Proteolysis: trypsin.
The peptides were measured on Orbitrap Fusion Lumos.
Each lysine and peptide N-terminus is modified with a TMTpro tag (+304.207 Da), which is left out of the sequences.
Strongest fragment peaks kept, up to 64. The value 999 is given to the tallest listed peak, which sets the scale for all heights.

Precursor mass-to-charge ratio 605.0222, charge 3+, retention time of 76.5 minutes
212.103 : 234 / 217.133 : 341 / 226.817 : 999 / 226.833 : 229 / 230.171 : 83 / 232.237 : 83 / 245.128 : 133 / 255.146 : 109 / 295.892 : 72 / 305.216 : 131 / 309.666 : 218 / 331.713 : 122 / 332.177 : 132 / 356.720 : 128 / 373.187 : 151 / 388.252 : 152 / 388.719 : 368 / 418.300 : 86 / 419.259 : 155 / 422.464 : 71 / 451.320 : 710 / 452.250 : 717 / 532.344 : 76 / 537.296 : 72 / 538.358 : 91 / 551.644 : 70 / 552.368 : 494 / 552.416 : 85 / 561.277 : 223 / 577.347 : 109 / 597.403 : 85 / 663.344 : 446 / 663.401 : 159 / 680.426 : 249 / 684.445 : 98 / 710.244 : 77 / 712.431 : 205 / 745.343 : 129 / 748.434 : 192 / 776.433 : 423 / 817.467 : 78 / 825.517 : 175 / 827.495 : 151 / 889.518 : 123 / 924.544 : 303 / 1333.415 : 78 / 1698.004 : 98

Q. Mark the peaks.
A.
* 451.320 = y(1) +K
* 552.368 = y(2) +T
* 680.426 = y(3) +Q
* 827.495 = y(4) +F
* 924.544 = y(5) +P
* 452.250 = b(1) +M[+15.9949]
* 663.344 = b(3) +PN
* 776.433 = b(4) +L
* 889.518 = b(5) +L
* 663.401 = y(3)-NH3
* 331.713 = y(3)-H2O^2
* 712.431 = b(4)-CH4SO
* 825.517 = b(5)-CH4SO
* 748.434 = a(4)
* 212.103 = internal PN
* 217.133 = internal PF-CO
* 245.128 = internal PF
* 373.187 = internal PFQ
* 305.216 = cleaved tag

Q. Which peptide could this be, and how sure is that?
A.
1) M[+15.9949]PNLLPFQTK, probability 0.99

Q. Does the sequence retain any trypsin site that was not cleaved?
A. No missed cleavages.

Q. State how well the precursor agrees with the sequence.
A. The computed m/z is 605.0228; the error is therefore -0.9 ppm.